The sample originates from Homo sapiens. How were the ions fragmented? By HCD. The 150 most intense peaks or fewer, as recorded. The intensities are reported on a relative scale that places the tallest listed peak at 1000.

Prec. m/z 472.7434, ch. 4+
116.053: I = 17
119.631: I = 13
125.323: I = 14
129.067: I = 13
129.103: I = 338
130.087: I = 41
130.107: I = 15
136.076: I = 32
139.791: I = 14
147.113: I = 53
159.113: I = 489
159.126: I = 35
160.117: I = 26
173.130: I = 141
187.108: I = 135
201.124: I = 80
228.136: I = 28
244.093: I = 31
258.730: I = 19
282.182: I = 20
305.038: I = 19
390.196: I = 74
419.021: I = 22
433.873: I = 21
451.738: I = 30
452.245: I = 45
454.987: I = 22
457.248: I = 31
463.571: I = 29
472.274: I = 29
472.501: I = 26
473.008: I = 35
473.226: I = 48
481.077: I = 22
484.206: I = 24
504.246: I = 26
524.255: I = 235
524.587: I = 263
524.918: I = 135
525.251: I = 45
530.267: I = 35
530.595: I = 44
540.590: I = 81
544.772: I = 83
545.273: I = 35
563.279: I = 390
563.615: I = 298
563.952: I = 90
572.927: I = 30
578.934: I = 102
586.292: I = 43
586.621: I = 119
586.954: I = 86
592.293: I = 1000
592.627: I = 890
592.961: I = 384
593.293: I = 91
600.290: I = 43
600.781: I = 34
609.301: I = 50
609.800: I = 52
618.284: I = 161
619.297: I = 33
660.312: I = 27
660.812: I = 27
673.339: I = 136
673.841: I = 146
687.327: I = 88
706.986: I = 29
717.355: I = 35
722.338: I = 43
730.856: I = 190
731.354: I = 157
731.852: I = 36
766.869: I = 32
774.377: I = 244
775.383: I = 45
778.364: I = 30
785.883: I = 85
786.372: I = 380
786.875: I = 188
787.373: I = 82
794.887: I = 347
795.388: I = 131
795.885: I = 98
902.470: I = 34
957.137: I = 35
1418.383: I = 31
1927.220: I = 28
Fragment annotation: 147.113: y1 | 390.196: y4 | 504.246: y5 | 618.284: y6 | 717.355: y7 | 774.377: y8 | 902.470: y9 | 451.738: y9^2 | 544.772: y11^2 | 609.301: y12^2 | 673.339: y13^2 | 730.856: y14^2 | 794.887: y15^2 | 530.267: y15^3 | 563.279: y16^3 | 592.293: y17^3 | 201.124: b2 | 586.292: b11^2 | 129.103: y1-H2O | 130.087: y1-NH3 | 600.290: y12-H2O^2 | 600.781: y12-NH3^2 | 722.338: y14-NH3^2 | 785.883: y15-H2O^2 | 786.372: y15-NH3^2 | 282.182: b3-H2O | 173.130: a2 | 159.113: internal SV-CO | 187.108: internal SV | 228.136: internal VQ | 244.093: internal QD | 130.107: y1-H2O isotope | 160.117: internal SV-CO isotope | 545.273: y11^2 isotope | 563.615: y16^3 isotope | 563.952: y16^3 2nd isotope | 592.627: y17^3 isotope | 592.961: y17^3 2nd isotope | 593.293: y17^3 3rd isotope | 609.800: y12^2 isotope | 673.841: y13^2 isotope | 731.354: y14^2 isotope | 731.852: y14^2 2nd isotope | 775.383: y8 isotope | 786.875: y15-NH3^2 isotope | 787.373: y15-NH3^2 2nd isotope | 795.388: y15^2 isotope | 795.885: y15^2 2nd isotope
Rank 1: ISVQDKEGEKGVNNGGEK (confidence 99%)
Elemental formula: C77H130N24O31
Precursor mass error: +5.9 ppm
Share of listed intensity explained: 79%
Protein: Protein PBDC1 (PBDC1, Q9BVG4)
Species: Homo sapiens
Measured neutral mass: 1886.944 Da